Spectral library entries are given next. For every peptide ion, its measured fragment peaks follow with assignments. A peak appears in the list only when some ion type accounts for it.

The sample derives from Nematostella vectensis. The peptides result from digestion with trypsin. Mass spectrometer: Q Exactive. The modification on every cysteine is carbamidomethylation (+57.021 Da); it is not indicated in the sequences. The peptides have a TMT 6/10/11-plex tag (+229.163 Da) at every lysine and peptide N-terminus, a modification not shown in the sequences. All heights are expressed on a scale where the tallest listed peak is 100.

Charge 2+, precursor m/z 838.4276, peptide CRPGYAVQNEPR
112.087 6 R-NH3 immonium
175.118 17 y1
230.169 8 intact tag
254.160 3 y2-H2O
255.144 17 y2-NH3
272.170 100 y2
362.203 3 a1
390.199 5 b1
529.272 5 b2-NH3
546.299 11 b2
581.302 5 b8 2+
643.831 3 y11 2+
829.421 3 p-H2O 2+
917.444 4 b6-NH3
1005.544 2 a7
1016.513 4 b7-NH3
1033.540 3 b7
1130.553 24 y10
1161.596 3 b8
1275.639 13 b9
1376.686 33 a10
1387.654 5 b10-NH3
1404.681 39 b10
1501.735 2 b11
Posterior probability: 99%

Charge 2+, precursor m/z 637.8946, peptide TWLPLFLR
112.087 7 R-NH3 immonium
120.081 55 F immonium
158.092 15 y1-NH3
175.118 100 y1
183.148 9 int(LP-CO)
211.143 18 int(LP)
230.169 64 intact tag
233.164 13 int(LF-CO)
261.158 10 int(LF)
271.175 13 y2-NH3
303.221 20 a1
331.216 36 b1
358.210 20 int(PLF)
418.243 15 y3-NH3
471.295 7 int(LPLF)
489.300 15 a2
517.295 51 b2
602.383 13 a3
630.378 99 b3
645.404 40 y5
727.430 8 b4
758.487 18 y6
812.517 11 a5
840.513 56 b5
944.566 38 y7
959.587 10 a6
987.581 20 b6
Posterior probability: 99%